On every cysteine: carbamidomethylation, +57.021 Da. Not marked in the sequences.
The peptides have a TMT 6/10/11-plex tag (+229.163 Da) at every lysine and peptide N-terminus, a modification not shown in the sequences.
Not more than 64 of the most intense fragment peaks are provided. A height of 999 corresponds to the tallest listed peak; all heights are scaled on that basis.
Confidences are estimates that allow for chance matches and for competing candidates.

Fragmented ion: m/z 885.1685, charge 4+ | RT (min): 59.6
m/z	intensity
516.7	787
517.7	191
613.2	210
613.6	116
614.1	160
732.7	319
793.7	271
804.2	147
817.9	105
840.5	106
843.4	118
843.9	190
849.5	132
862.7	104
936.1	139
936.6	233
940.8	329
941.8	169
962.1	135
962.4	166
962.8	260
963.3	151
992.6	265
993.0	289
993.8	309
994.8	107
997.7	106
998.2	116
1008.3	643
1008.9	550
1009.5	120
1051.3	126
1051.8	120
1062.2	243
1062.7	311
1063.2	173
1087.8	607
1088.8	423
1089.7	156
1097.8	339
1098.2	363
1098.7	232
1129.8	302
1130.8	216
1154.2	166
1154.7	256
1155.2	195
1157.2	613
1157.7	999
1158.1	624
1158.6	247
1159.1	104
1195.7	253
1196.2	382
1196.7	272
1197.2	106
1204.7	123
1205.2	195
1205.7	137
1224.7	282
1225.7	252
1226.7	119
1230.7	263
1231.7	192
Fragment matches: 516.7 [y4], 732.7 [y6 +TD], 992.6 [y8 +LF], 1129.8 [y9 +H], 1230.7 [y10 +T], 1051.3 [y18^2], 1157.2 [y20^2 +PD], 793.7 [b6], 940.8 [b7 +F], 1087.8 [b8 +F], 1224.7 [b9 +H], 613.2 [b9^2], 962.4 [b15^2], 997.7 [b16^2 +A], 1062.2 [b17^2 +E], 1097.8 [b18^2 +A], 1154.2 [b19^2 +I], 1008.3 [b25^3], 517.7 [y4 13C], 941.8 [b7 13C], 1088.8 [b8 13C], 1130.8 [y9 13C], 1231.7 [y10 13C]
Call: AGNSAYFFHPDNQEDAEAITHLFTDVQNR at M+1
ID confidence: very low, 35%
Also possible: AGNSAYFFHPDN(deam)QEDAEAITHLFTDVQNR, very low, 30%; AGN(deam)SAYFFHPDNQEDAEAITHLFTDVQNR, very low, 15%
Measured neutral mass: 3536.645 Da (M+1 peak)

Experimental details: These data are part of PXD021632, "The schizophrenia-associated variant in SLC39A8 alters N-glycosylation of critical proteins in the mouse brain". Conditions of this sample: organism: Mus musculus; material: cerebral cortex; time: adult; extract: N-glycopeptides (HILIC and multi-lectin enrichment, PNGase F deglycosylated); fraction: 8. Proteins were proteolysed with trypsin. Spectra were acquired by CID fragmentation; the instrument was Orbitrap Fusion Lumos. The fragment scans are low resolution (about ±0.5 m/z).